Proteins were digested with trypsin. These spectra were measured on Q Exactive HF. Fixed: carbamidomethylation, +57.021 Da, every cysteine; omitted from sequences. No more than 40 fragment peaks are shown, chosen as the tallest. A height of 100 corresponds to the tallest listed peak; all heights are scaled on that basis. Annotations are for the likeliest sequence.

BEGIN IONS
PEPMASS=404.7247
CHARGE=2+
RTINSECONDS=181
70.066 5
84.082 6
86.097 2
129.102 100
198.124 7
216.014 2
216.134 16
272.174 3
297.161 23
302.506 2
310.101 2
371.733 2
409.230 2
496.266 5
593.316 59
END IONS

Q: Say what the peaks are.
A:
272.174: y2
409.230: y3
496.266: y4
593.316: y5
297.161: y5 2+
216.134: b2
198.124: b2-H2O
70.066: imm(P)
84.082: imm(K-NH3)

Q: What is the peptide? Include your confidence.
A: SKPSHPR
Conf.: 95%

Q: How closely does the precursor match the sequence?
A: The error is -0.4 ppm, given a calculated m/z of 404.7248.

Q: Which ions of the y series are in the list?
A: y2, y3, y4 and y5.

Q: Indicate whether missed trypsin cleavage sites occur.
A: Missed cleavages: none.